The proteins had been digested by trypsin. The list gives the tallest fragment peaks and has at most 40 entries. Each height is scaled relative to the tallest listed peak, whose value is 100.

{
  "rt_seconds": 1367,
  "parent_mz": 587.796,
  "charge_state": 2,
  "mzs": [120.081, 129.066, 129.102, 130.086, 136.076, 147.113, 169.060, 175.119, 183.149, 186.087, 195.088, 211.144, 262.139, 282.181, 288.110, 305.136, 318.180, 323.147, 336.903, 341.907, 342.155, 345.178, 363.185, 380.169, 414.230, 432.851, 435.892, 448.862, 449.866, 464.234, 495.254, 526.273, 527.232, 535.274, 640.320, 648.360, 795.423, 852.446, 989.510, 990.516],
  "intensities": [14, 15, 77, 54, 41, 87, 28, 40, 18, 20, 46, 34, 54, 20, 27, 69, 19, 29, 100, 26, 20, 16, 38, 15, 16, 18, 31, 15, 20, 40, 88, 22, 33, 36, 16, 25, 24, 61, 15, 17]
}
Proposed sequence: GQHGFIATTDK 99%
Chemical formula: C51H79N15O17
Theoretical neutral mass: 1173.5778 Da
Measured neutral mass: 1173.577 Da
Assignments: imm. F = 120.081, y1-H2O = 129.102, y1-NH3 = 130.086, y1 = 147.113, b2-NH3 = 169.060, b2 = 186.087, internal HG = 195.088, y2 = 262.139, b3-H2O = 305.136, internal GFI = 318.180, b3 = 323.147, internal HGF = 342.155, y3-H2O = 345.178, y3 = 363.185, b4 = 380.169, y4 = 464.234, y9(2+) = 495.254, b5 = 527.232, y5 = 535.274, b6 = 640.320, y6 = 648.360, y7 = 795.423, y8 = 852.446, y9 = 989.510, y9+i = 990.516